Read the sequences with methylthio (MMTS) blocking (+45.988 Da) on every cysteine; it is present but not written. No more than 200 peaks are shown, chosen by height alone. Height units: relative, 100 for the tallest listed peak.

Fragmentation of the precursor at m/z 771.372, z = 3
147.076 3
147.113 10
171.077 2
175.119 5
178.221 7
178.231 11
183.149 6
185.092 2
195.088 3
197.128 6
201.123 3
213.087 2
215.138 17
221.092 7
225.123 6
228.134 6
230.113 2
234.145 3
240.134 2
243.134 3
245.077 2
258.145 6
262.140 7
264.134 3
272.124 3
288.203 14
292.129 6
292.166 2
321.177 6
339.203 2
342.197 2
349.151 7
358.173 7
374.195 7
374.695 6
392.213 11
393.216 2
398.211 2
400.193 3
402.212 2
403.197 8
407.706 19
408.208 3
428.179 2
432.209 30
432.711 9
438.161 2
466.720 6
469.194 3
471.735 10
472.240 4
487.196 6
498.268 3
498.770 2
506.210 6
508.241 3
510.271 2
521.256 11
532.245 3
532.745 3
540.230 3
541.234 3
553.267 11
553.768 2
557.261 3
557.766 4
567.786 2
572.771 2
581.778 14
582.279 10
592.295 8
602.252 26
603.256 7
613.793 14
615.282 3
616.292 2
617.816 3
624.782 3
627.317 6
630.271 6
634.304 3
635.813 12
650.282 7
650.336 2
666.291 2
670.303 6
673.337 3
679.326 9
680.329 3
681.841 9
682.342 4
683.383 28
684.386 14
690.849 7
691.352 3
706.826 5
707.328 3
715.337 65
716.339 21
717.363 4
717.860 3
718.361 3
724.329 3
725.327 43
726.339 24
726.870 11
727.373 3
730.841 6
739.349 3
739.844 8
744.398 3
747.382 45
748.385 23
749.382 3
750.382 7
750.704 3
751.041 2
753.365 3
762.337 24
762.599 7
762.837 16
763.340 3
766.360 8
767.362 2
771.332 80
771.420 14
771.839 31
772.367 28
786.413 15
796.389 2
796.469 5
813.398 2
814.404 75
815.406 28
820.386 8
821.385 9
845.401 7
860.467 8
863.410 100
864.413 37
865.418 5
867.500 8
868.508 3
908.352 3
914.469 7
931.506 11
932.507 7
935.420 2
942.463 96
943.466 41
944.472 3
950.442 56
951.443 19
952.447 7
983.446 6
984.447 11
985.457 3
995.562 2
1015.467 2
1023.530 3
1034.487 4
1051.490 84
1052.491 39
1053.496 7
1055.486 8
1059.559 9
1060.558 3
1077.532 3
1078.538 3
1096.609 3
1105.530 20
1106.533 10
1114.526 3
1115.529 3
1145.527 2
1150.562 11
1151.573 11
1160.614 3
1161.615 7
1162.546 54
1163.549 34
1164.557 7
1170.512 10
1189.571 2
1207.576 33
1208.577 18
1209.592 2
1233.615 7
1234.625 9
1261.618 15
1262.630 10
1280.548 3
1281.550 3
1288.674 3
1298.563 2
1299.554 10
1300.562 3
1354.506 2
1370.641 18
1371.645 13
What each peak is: 147.113 = y1+, 185.092 = internal SP, 201.123 = internal VT, 221.092 = internal YG, 228.134 = internal VQ, 234.145 = y2+, 240.134 = internal GVT-H2O, 258.145 = internal GVT, 264.134 = internal QY-CO, 272.124 = internal SPS, 292.129 = internal QY, 321.177 = y3+, 349.151 = internal QYG, 358.173 = b6++, 392.213 = y4+, 393.216 = y4+ isotope, 400.193 = b3+, 407.706 = b7++, 408.208 = b7++ isotope, 432.209 = y9++, 432.711 = y9++ isotope, 466.720 = y10-H2O++, 471.735 = b8++, 472.240 = b8++ isotope, 521.256 = y5+, 553.267 = b9++, 553.768 = b9++ isotope, 572.771 = b10-H2O++, 581.778 = b10++, 582.279 = b10++ isotope, 592.295 = y6+, 602.252 = b5+, 603.256 = b5+ isotope, 679.326 = y7+, 680.329 = y7+ isotope, 681.841 = b12++, 682.342 = b12++ isotope, 715.337 = b6+, 716.339 = b6+ isotope, 766.360 = y8+, 767.362 = y8+ isotope, 786.413 = a7+, 796.389 = b7-H2O+, 814.404 = b7+, 815.406 = b7+ isotope, 845.401 = y9-H2O+, 863.410 = y9+, 864.413 = y9+ isotope, 865.418 = y9+ 2nd isotope, 914.469 = a8+, 942.463 = b8+, 943.466 = b8+ isotope, 944.472 = b8+ 2nd isotope, 950.442 = y10+, 951.443 = y10+ isotope, 952.447 = y10+ 2nd isotope, 1051.490 = y11+, 1052.491 = y11+ isotope, 1053.496 = y11+ 2nd isotope, 1077.532 = a9+, 1078.538 = a9+ isotope, 1105.530 = b9+, 1106.533 = b9+ isotope, 1145.527 = b10-NH3+, 1150.562 = y12+, 1151.573 = y12+ isotope, 1162.546 = b10+, 1163.549 = b10+ isotope, 1164.557 = b10+ 2nd isotope, 1189.571 = y13-H2O+, 1207.576 = y13+, 1208.577 = y13+ isotope, 1233.615 = a11+, 1234.625 = a11+ isotope, 1261.618 = b11+, 1262.630 = b11+ isotope, 1370.641 = y14+, 1371.645 = y14+ isotope
Peptide call: RQDSDLVQYGVTSPSSAEASSK (99%)
Calculated mass: 2311.0928 Da | Explained intensity: 59% | Cleavages seen: 18 of 21 | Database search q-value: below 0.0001 | Neutral mass: 2311.094 Da | Stretches of unproven order: R1-D3, S4-D5
Looks chimeric with: HGYEKPTPIQTQAIPAIM(+15.99)SGR/3 at m/z 771.07, with 175.119 = y1+, 195.088 = b2+, 487.196 = b4+, 747.382 = y7+, 860.467 = y8+, 931.506 = y9+, 1023.530 = b9+, 1059.559 = y10+, 1160.614 = y11+, 1288.674 = y12+

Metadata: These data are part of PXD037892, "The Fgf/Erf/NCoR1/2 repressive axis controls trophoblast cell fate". Sampled organism(s): Mus musculus. Anti-FLAG M2 co-immunoprecipitation from nuclear extracts of Tbl1x-3xFlag trophoblast stem cells; on-bead trypsin/LysC digestion; nano RSLC coupled to Orbitrap Fusion Lumos or Q Exactive HF. Sample conditions: strain: TSGFP trophoblast stem cell line; material: trophoblast stem cells; genotype: Tbl1x-3xFlag overexpression; treatment: PD0325901; dose: 3 µM; extract: anti-FLAG co-immunoprecipitation of nuclear extract, on-bead digest; method: Orbitrap Fusion Lumos. Proteolytic enzyme: trypsin. MS2 fragmentation method: HCD.